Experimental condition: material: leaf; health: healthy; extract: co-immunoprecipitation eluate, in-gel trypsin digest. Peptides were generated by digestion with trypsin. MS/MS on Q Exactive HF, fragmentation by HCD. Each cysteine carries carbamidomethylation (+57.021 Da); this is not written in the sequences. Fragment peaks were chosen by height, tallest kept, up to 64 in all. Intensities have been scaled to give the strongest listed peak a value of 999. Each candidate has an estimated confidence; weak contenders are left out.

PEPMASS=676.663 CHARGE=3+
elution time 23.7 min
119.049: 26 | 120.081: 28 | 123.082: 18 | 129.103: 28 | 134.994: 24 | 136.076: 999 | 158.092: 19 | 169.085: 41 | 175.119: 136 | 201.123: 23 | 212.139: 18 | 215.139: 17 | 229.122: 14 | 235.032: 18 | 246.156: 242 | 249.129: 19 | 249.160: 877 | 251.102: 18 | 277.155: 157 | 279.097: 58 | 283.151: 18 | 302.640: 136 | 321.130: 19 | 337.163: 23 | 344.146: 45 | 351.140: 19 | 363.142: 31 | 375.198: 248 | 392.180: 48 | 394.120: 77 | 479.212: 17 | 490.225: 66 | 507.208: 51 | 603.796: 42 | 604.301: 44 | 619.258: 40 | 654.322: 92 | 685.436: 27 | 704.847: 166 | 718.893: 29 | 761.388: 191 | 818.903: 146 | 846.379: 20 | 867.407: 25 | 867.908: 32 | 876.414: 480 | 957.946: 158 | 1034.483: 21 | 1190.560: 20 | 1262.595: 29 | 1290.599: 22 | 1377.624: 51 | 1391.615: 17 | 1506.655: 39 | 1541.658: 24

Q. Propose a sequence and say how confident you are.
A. LYDDLTTGFRNLEDEAR, near certain

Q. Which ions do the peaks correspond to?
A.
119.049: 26 ? | 120.081: 28 Imm-F | 123.082: 18 ? | 129.103: 28 ? | 134.994: 24 ? | 136.076: 999 Imm-Y | 158.092: 19 y(1)-NH3 | 169.085: 41 ? | 175.119: 136 y(1) | 201.123: 23 ? | 212.139: 18 ? | 215.139: 17 int. LT | 229.122: 14 ? | 235.032: 18 ? | 246.156: 242 y(2) | 249.129: 19 ? | 249.160: 877 a(2) | 251.102: 18 int. YD-CO | 277.155: 157 b(2) | 279.097: 58 int. YD | 283.151: 18 ? | 302.640: 136 ? | 321.130: 19 ? | 337.163: 23 ? | 344.146: 45 int. DDL | 351.140: 19 ? | 363.142: 31 ? | 375.198: 248 y(3) | 392.180: 48 b(3) | 394.120: 77 ? | 479.212: 17 a(4) | 490.225: 66 y(4) | 507.208: 51 b(4) | 603.796: 42 y(10)^2 | 604.301: 44 y(10)^2+i | 619.258: 40 ? | 654.322: 92 y(11)^2 | 685.436: 27 ? | 704.847: 166 y(12)^2 | 718.893: 29 ? | 761.388: 191 y(13)^2 | 818.903: 146 y(14)^2 | 846.379: 20 ? | 867.407: 25 y(15)-H2O^2 | 867.908: 32 y(15)-NH3^2 | 876.414: 480 y(15)^2 | 957.946: 158 y(16)^2 | 1034.483: 21 ? | 1190.560: 20 ? | 1262.595: 29 ? | 1290.599: 22 y(11)-NH3 | 1377.624: 51 ? | 1391.615: 17 ? | 1506.655: 39 ? | 1541.658: 24 ?

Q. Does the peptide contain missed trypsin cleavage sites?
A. 1 left uncut: after R10.

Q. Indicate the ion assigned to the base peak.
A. The peak at m/z 136.076 belongs to Imm-Y, i.e. the immonium ion of tyrosine.

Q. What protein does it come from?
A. V-type proton ATPase catalytic subunit A (LOC100837180, I1HXT6), residues 605 to 621 (shared; other genes: 1).

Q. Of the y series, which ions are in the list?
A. y1, y2, y3, y4, y10, y11, y12, y13, y14, y15 and y16.